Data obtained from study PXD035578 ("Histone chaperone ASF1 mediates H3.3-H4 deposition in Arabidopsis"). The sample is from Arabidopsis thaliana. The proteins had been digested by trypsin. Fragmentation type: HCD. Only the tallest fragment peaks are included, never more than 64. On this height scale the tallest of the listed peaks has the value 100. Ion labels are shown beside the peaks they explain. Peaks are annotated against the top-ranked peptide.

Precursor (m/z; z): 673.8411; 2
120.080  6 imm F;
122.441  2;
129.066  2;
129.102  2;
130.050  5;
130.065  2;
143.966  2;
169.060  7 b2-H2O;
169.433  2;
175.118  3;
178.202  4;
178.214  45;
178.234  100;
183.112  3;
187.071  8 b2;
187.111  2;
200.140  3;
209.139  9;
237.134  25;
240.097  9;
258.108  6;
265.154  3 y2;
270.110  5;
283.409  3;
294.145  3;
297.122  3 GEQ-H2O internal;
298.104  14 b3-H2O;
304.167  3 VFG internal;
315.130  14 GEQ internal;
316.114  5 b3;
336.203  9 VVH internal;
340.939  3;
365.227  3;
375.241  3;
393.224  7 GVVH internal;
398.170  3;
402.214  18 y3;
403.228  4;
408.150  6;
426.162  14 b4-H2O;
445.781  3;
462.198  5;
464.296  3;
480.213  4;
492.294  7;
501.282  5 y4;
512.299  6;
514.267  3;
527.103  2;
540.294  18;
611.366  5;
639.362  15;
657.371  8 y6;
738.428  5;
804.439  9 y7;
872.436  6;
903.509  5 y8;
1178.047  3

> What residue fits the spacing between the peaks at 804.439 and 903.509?
The gap equals 99.070 and corresponds to valine (V), which has a residue mass of 99.068.

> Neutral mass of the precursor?
Applying (m/z − 1.00728) × 2 yields 1345.668 Da.

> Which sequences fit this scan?
EGEQVFGVVHVF
Reliability: 0.99

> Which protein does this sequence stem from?
Small ribosomal subunit protein uS11x (RPS14C, P42036), residues 22 to 33 (not unique: other genes encoding it, 2).